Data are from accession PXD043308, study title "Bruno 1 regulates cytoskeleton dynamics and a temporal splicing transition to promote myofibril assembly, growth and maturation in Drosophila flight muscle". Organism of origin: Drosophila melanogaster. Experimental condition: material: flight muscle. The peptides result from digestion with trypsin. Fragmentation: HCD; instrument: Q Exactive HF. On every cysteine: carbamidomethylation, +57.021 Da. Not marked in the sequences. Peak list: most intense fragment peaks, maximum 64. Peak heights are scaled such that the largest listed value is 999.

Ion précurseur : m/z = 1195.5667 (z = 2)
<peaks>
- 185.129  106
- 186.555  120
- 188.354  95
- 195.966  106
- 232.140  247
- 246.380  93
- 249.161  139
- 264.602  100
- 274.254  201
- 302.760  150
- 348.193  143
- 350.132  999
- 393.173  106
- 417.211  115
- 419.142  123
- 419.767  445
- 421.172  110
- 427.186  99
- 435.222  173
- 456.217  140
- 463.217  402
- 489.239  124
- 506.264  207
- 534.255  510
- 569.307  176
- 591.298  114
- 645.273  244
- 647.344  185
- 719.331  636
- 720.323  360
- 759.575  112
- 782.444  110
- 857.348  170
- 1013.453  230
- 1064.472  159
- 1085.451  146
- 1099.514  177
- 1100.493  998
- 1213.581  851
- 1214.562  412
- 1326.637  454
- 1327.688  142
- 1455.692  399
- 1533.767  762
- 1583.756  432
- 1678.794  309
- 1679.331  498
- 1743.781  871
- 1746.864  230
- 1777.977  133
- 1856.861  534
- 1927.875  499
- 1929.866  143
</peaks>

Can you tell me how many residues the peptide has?
It contains 21 residues.

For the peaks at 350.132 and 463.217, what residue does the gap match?
Delta = 113.085; match: leucine or isoleucine (L/I) (residue mass 113.084).

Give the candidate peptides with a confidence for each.
ADYIALCQEILSRPDPEAEAE
Estimated probability: 99%

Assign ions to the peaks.
185.129: int(IA), 348.193: int(YIA), 350.132: b3, 435.222: a4, 456.217: int(SRPD), 463.217: b4, 534.255: b5, 645.273: y6, 647.344: b6, 857.348: y8, 1013.453: y9, 1064.472: b9, 1100.493: y10, 1213.581: y11, 1326.637: y12, 1455.692: y13, 1533.767: b13, 1583.756: y14, 1743.781: y15, 1856.861: y16, 1927.875: y17

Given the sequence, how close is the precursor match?
By calculation the m/z is 1195.5627, which means an error of +3.4 ppm.